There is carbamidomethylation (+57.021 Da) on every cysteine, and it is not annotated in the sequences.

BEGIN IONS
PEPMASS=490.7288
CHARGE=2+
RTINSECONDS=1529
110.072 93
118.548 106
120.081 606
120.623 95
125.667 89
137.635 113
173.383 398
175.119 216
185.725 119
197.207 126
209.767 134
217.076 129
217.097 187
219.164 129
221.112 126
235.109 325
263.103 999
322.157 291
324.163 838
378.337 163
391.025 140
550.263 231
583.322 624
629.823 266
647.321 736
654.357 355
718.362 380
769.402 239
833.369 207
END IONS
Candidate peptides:
* FDAPLDM[Oxidation]R (confidence 99%)
Share of listed intensity explained: 69%
Backbone bonds with an ion: 6 of 7
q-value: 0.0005
Protein: Ribosomal RNA small subunit methyltransferase H (rsmH, A0A0D8FU39)
Protein positions: 150-157
Species: Ferrimicrobium acidiphilum
Precursor neutral mass: 979.443 Da
Order taken from the database: L5-D6
Fragment matches:
- b2, 263.103
- y5++, 324.163
- y5, 647.321
- y5-CH4SO, 583.322
- F immonium, 120.081
- y6, 718.362
- y6-CH4SO, 654.357
- a2, 235.109
- y2, 322.157
- y4, 550.263
- y1, 175.119
- y7, 833.369

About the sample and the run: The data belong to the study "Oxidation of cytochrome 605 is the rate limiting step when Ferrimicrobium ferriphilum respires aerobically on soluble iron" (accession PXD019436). The sample was sourced from Ferrimicrobium acidiphilum DSM 19497. Sample details: strain: DSM 19497; material: cells. Protein digestion was performed with trypsin. Measured on Orbitrap Fusion (HCD).